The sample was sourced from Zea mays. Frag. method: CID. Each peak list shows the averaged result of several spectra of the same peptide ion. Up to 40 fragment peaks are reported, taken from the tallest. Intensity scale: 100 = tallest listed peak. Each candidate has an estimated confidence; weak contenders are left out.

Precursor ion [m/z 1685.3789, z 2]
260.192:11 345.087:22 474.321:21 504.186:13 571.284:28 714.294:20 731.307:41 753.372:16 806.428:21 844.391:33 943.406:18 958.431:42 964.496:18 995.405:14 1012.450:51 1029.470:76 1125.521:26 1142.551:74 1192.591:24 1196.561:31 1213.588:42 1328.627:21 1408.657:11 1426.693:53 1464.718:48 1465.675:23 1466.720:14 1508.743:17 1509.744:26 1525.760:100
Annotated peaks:
1525.760 → b14
1029.470 → b9
1142.551 → b10
1426.693 → b13
1012.450 → b9-NH3
1464.718 → y15
1213.588 → b11
958.431 → b8
731.307 → b6
844.391 → b7
1196.561 → b11-NH3
571.284 → b5
1125.521 → b10-NH3
1509.744 → b14-NH3 isotope
1192.591 → y11
806.428 → y7
474.321 → y4
714.294 → b6-NH3
964.496 → y9
1508.743 → b14-NH3
504.186 → int(SQQC[Carbamidomethyl])
1408.657 → b13-H2O
260.192 → y2
Match: NLSQQC[Carbamidomethyl]LNALANVVPGLIGGSADLASSNMTLLK
Confidence: 0.90
Intensity explained: 87% | Bonds covered: 15 of 32 | From protein: Transketolase, chloroplastic (Q7SIC9) | Order not fixed by the main ion series: N1-Q5, N12-V13, P15-I18, G19-A22, D23-L24, A25-S26, S27-M29, T30-L31, L32-K33